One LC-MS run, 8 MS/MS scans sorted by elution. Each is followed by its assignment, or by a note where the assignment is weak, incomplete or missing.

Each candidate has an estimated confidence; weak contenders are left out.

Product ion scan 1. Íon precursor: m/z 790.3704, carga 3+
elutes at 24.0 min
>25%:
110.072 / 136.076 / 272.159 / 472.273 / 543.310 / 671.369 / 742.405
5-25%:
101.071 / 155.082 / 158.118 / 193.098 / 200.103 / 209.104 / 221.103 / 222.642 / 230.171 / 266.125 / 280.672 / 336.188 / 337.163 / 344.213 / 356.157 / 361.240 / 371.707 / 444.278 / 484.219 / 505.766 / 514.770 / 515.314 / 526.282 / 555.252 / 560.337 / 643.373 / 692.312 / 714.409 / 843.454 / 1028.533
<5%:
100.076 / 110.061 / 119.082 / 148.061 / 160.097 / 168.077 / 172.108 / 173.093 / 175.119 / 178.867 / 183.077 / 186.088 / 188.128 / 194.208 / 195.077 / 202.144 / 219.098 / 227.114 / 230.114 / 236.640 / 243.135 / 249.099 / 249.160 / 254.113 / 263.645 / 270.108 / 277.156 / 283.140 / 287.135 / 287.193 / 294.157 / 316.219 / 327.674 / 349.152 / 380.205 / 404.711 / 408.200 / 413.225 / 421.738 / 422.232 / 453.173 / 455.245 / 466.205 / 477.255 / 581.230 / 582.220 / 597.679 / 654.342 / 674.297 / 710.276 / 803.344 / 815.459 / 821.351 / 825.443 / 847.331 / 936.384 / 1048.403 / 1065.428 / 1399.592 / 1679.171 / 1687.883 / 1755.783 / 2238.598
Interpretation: (+229.16)-GGQAQATQGYLEDEHAGAHAE
Match confidence: 99%
Alternative assignments: none close
Calculated mass: 2368.0883 Da
Error: +0.5 ppm
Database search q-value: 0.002
From protein: C->U-editing enzyme APOBEC-2 (Apobec2, Q9WV35)
Observed mass: 2368.089 Da
Order not shown by the fragments: Q8-G9, Y10-L11, G17-A18
Peak assignments: 101.071 is immonium Q, 110.072 is immonium H, 136.076 is immonium Y, 148.061 is y1, 155.082 is int AT-H2O, 172.108 is int QA-CO, 173.093 is int AT, 186.088 is int GQ, 200.103 is int QA, 209.104 is int HA, 219.098 is y2, 230.114 is int TQ, 230.171 is whole tag, 243.135 is int LE, 249.160 is int YL-CO, 266.125 is int HAG, 277.156 is int YL, 287.135 is int TQG, 287.193 is b1, 316.219 is a2, 337.163 is int HAGA, 344.213 is b2, 349.152 is int QGY, 356.157 is y3, 444.278 is a3, 453.173 is int DEHA, 455.245 is b3-NH3, 466.205 is y5-H2O, 472.273 is b3, 484.219 is y5, 515.314 is a4, 526.282 is b4-NH3, 543.310 is b4, 555.252 is y6, 643.373 is a5, 654.342 is b5-NH3, 671.369 is b5, 674.297 is y7-H2O, 692.312 is y7, 714.409 is a6, 742.405 is b6, 803.344 is y8-H2O, 815.459 is a7, 821.351 is y8, 825.443 is b7-H2O, 843.454 is b7, 936.384 is y9, 1028.533 is b9, 1065.428 is y10

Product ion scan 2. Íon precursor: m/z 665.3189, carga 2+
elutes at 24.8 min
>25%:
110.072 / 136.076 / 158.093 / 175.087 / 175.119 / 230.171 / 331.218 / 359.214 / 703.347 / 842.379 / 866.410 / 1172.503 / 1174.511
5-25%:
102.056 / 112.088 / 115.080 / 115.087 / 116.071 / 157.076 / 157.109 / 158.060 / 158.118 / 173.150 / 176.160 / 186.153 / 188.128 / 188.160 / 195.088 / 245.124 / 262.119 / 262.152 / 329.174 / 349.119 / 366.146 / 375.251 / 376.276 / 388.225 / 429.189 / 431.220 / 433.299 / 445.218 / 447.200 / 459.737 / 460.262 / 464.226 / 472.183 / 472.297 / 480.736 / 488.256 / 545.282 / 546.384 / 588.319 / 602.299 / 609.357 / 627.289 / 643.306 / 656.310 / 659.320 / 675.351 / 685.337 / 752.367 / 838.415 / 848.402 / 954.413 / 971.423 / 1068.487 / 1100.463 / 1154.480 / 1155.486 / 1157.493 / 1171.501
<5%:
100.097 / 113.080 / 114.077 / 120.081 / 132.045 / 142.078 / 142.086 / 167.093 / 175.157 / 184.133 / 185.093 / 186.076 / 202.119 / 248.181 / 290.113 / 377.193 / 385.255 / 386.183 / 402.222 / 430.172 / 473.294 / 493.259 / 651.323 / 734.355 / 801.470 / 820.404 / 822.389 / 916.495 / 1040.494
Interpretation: (+229.16)-EEGGTYW(+15.99)SR
Match confidence: 90%
Alternative assignments: none close
Calculated mass: 1328.6200 Da
Error: +2.5 ppm
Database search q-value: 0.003
From protein: Titin (Ttn, A2ASS6)
Observed mass: 1328.623 Da
Order not shown by the fragments: none
Peak assignments: 102.056 is immonium E, 112.088 is immonium R-NH3, 136.076 is immonium Y, 157.109 is y1-H2O, 158.093 is y1-NH3, 175.119 is y1, 230.171 is whole tag, 245.124 is y2-NH3, 262.152 is y2, 331.218 is a1, 359.214 is b1, 447.200 is y3-NH3, 460.262 is a2, 464.226 is y3, 488.256 is b2, 545.282 is b3, 602.299 is b4, 627.289 is y4, 656.310 is prec-H2O(2+), 675.351 is a5, 685.337 is b5-H2O, 703.347 is b5, 838.415 is a6, 842.379 is y7, 848.402 is b6-H2O, 866.410 is b6, 971.423 is y8, 1040.494 is a7, 1068.487 is b7

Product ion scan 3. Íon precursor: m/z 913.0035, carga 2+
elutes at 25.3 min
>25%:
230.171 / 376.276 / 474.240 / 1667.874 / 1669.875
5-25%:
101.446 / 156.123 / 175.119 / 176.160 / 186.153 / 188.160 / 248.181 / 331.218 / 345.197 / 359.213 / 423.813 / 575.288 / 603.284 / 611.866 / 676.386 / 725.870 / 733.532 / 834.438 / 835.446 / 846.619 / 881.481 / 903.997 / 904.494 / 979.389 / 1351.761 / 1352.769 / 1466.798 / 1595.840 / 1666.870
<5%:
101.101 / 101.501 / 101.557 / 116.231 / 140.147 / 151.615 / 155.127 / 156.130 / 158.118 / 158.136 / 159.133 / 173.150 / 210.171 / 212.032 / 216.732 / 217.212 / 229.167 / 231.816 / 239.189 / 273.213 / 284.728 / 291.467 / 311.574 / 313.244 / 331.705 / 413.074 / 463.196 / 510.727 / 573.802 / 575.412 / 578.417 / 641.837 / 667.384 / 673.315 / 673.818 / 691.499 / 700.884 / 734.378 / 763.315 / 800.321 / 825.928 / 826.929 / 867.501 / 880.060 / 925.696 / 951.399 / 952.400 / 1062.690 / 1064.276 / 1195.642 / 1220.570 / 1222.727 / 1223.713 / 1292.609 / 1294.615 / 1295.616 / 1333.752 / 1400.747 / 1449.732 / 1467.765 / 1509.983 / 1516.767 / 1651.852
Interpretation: (+229.16)-EDEC(+57.02)SELK(+229.16)K(+229.16)
Match confidence: 99%
Alternative assignments: none close
Calculated mass: 1823.9908 Da
Error: +0.9 ppm
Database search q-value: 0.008
Observed mass: 1823.992 Da
Order not shown by the fragments: S5-E6
Peak assignments: 230.171 is whole tag, 331.218 is a1, 359.213 is b1, 376.276 is y1, 474.240 is b2, 575.288 is a3, 603.284 is b3, 611.866 is y6(2+), 667.384 is y7-H2O(2+), 676.386 is y7(2+), 733.532 is y2, 763.315 is b4, 846.619 is y3, 903.997 is prec-H2O(2+), 904.494 is prec-NH3(2+), 951.399 is a6, 979.389 is b6, 1062.690 is y5, 1222.727 is y6, 1333.752 is y7-H2O, 1351.761 is y7, 1352.769 is y7 iso1, 1449.732 is b8, 1466.798 is y8

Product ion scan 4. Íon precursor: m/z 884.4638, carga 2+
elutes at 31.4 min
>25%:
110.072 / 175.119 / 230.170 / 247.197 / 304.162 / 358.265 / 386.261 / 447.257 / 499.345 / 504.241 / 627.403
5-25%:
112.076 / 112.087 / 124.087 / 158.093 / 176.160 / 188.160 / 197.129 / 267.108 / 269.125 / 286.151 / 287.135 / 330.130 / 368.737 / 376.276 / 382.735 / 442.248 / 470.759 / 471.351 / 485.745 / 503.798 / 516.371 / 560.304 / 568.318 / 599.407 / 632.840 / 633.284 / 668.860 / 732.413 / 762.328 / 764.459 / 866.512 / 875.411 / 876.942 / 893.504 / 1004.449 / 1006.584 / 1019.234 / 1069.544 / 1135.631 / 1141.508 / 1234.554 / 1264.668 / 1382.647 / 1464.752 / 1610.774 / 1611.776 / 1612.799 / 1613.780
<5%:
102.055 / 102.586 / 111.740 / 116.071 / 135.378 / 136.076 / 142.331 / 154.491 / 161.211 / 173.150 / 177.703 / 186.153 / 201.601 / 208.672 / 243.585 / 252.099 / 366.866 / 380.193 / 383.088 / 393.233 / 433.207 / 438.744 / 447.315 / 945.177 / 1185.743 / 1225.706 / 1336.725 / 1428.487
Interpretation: not identified
Observed mass: 1766.913 Da

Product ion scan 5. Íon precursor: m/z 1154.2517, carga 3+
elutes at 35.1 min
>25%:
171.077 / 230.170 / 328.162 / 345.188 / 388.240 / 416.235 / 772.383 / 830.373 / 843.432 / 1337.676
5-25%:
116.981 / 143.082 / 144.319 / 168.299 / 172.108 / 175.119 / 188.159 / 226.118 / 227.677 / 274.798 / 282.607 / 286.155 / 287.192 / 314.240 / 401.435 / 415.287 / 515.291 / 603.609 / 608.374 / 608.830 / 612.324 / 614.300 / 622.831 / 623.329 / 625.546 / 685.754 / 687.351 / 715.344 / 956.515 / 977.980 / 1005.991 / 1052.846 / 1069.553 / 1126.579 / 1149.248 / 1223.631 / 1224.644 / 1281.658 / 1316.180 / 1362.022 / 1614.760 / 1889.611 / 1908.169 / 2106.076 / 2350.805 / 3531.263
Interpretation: (+229.16)-GEP(+15.99)GEDGK(+229.16)P(+15.99)GEQGPQGLGGPP(+15.99)GLP(+15.99)GSAGLP(+15.99)GR
Match confidence: 40%
Alternative assignments: none close
Observed mass: 3459.733 Da
Peak assignments: 143.082 is int P(+15.99)G-CO, 171.077 is int P(+15.99)G, 175.119 is y1, 226.118 is int PQ, 230.170 is whole tag, 287.192 is b1, 328.162 is y3-NH3, 345.188 is y3, 388.240 is a2, 415.287 is int GK(+229.16), 416.235 is b2, 515.291 is y5, 612.324 is y13(2+), 622.831 is b8(2+), 623.329 is b8(2+) iso1, 687.351 is a5, 715.344 is b5, 772.383 is b11(2+), 830.373 is b6, 843.432 is y9, 956.515 is y10, 1005.991 is b16(2+), 1126.579 is y12, 1223.631 is y13, 1224.644 is y13 iso1, 1316.180 is y26(2+), 1337.676 is y15

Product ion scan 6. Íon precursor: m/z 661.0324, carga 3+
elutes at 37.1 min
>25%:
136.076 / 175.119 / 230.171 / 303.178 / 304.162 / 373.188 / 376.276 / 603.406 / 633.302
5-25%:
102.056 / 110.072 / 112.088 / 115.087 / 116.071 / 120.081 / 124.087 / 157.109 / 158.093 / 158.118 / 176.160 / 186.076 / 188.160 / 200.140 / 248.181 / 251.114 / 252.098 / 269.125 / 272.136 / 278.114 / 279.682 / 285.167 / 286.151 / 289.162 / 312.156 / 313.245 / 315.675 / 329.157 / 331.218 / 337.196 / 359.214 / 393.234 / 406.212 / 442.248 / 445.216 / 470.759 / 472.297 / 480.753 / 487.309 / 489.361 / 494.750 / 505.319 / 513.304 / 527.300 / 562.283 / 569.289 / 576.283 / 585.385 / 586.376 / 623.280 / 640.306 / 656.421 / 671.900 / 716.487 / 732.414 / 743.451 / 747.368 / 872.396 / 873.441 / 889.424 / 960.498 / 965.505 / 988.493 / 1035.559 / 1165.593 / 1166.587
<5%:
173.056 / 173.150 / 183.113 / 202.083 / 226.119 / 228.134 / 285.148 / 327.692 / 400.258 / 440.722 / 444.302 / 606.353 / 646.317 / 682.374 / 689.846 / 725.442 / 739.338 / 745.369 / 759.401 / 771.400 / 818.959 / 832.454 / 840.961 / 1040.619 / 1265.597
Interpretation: (+229.16)-ERDDSGVYNINLK(+229.16)
Match confidence: 99%
Alternative assignments: none close
Calculated mass: 1980.0682 Da
Error: +3.6 ppm
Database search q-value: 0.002
From protein: Myosin-binding protein C, slow-type (Mybpc1, A0A571BEN1)
Observed mass: 1980.075 Da
Order not shown by the fragments: R2-D3, S5-G6
Peak assignments: 102.056 is immonium E, 112.088 is immonium R-NH3, 136.076 is immonium Y, 230.171 is whole tag, 315.675 is b3(2+), 331.218 is a1, 359.214 is b1, 373.188 is b4(2+), 376.276 is y1, 445.216 is b6(2+), 489.361 is y2, 494.750 is b7(2+), 576.283 is b8(2+), 586.376 is y3-NH3, 603.406 is y3, 633.302 is b9(2+), 689.846 is b10(2+), 716.487 is y4, 745.369 is b4, 872.396 is b6-NH3, 889.424 is b6, 960.498 is a7, 988.493 is b7, 1265.597 is b9

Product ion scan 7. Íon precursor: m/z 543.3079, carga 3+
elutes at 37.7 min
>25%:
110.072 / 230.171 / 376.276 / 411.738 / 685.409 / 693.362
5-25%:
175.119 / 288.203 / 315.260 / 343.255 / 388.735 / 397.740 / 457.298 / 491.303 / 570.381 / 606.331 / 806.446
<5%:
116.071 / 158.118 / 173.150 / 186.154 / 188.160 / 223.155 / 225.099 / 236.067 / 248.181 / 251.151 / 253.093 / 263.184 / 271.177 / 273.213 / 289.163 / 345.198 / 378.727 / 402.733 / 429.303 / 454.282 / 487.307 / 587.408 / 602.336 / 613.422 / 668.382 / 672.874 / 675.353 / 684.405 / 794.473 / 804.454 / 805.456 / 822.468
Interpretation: (+229.16)-LNIDHLSDDK(+229.16)
Match confidence: 99%
Alternative assignments: none close
Calculated mass: 1626.8983 Da
Error: +2.2 ppm
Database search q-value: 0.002
From protein: Troponin T, fast skeletal muscle (Tnnt3, Q9QZ47)
Observed mass: 1626.902 Da
Order not shown by the fragments: none
Peak assignments: 110.072 is immonium H, 223.155 is int HL-CO, 225.099 is int DH-CO, 230.171 is whole tag, 251.151 is int HL, 253.093 is int DH, 315.260 is a1, 343.255 is b1, 376.276 is y1, 402.733 is b5-H2O(2+), 411.738 is b5(2+), 429.303 is a2, 457.298 is b2, 491.303 is y2, 570.381 is b3, 606.331 is y3, 668.382 is b4-NH3, 675.353 is y4-H2O, 685.409 is b4, 693.362 is y4, 794.473 is a5, 804.454 is b5-H2O, 806.446 is y5, 822.468 is b5

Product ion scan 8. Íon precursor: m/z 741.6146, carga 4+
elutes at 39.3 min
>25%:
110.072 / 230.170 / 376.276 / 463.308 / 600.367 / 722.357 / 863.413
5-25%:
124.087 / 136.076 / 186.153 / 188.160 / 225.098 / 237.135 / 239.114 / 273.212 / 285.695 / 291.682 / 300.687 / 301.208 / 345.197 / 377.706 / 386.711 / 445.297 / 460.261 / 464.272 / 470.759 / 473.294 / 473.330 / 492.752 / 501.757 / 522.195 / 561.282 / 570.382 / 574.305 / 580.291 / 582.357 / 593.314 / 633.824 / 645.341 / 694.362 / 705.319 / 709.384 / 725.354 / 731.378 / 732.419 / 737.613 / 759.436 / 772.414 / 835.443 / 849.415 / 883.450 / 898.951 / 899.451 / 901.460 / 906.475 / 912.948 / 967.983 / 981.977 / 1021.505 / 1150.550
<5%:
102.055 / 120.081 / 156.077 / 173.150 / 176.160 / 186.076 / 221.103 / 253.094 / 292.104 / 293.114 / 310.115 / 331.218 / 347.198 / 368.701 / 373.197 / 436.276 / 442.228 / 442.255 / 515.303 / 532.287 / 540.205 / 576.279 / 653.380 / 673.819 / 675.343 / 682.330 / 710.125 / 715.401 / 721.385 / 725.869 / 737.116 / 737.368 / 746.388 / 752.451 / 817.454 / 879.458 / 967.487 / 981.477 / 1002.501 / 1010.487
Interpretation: (+229.16)-AYEEIADEE(+14.02)RFEVHTEGDHSK(+229.16)
Match confidence: 65%
Alternative assignments: (+229.16)-AYEEIADEERFE(+14.02)VHTEGDHSK(+229.16) (10%); (+229.16)-AYEEIADE(+14.02)ERFEVHTEGDHSK(+229.16) (10%); (+229.16)-AYEEIADEER(+14.02)FEVHTEGDHSK(+229.16) (5%)
Same sequence; the site is what is uncertain.
From protein: Myomesin 2 (Myom2, Q14BI5)
Observed mass: 2962.429 Da
Peak assignments (first sequence): 102.055 is immonium E, 110.072 is immonium H, 120.081 is immonium F, 136.076 is immonium Y, 221.103 is int HT-H2O, 225.098 is int HS, 230.170 is whole tag, 237.135 is int VH, 239.114 is int HT, 253.094 is int DH, 273.212 is a1, 291.682 is y3-H2O(2+), 293.114 is int YE, 300.687 is y3(2+), 301.208 is b1, 310.115 is int GDH, 376.276 is y1, 377.706 is y5-H2O(2+), 386.711 is y5(2+), 436.276 is a2, 442.228 is y6-H2O(2+), 445.297 is y2-H2O, 463.308 is y2, 464.272 is b2, 492.752 is y7-H2O(2+), 501.757 is y7(2+), 532.287 is int RFEV, 561.282 is y8-H2O(2+), 576.279 is int EE(+14.02)RF, 582.357 is y3-H2O, 593.314 is b3, 600.367 is y3, 675.343 is y10-H2O(2+), 694.362 is a4, 715.401 is y4, 722.357 is b4, 725.354 is b10(2+), 737.116 is prec-H2O(4+), 737.368 is prec-H2O(4+) iso1, 737.613 is prec-H2O(4+) iso2, 772.414 is y5, 835.443 is b5, 863.413 is b12(2+), 883.450 is y6-H2O, 898.951 is y13-NH3(2+), 899.451 is y13-NH3(2+) iso1, 901.460 is y6, 906.475 is b6, 912.948 is b13(2+), 981.477 is b14(2+), 981.977 is b14(2+) iso1, 1002.501 is y7, 1021.505 is b7, 1150.550 is b8

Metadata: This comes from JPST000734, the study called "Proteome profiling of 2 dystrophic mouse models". Organism: Mus musculus. Sample details: strain: C57BL/6 background; material: tibialis anterior muscle; health: mixed: healthy and Duchenne muscular dystrophy models; time: 80 weeks of age; multiplexed genotypes: wild type, mdx, mdx52 (3 mice each); fraction: IEF fraction 43. The proteins underwent trypsin digestion. Acquired on Q Exactive with HCD.